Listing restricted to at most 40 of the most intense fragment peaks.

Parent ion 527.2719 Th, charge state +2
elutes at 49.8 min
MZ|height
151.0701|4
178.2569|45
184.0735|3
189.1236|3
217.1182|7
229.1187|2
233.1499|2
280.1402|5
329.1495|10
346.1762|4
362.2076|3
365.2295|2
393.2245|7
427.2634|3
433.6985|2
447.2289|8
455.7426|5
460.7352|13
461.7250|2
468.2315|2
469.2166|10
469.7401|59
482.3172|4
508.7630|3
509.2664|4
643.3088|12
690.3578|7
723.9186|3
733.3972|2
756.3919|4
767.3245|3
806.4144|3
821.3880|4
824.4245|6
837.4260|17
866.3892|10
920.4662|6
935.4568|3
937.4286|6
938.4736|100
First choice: AAHLPAEFTP
How sure: 0.99
Chemical formula: C49H72N12O14
Precursor mass error: +0.1 ppm
Backbone bonds with an ion: 5 of 9
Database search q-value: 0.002
Source protein: Hemoglobin subunit alpha (HBA1, P69905)
Protein positions: 111-120
Neutral mass: 1052.529 Da
Residues the ladder does not order: A1-H3, P5-E7
Identified fragments: 217.1182: y(2), 280.1402: b(3), 346.1762: y(3)-H2O, 365.2295: a(4), 393.2245: b(4), 447.2289: y(8)-H2O(2+), 460.7352: b(9)-H2O(2+), 469.7401: b(9)(2+), 643.3088: y(6)-H2O, 690.3578: b(7), 756.3919: y(7)-H2O, 837.4260: b(8), 920.4662: b(9)-H2O, 938.4736: b(9)

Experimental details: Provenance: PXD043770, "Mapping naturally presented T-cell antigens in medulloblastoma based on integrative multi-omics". The analysed material came from Homo sapiens. Sample details: material: brain tumor tissue; clinical group: medulloblastoma; extract: HLA class I immunoprecipitation (W6/32). Keep in mind that nobody digested this sample with a protease before measuring it. Note that the data were acquired on Orbitrap Fusion Lumos with CID fragmentation.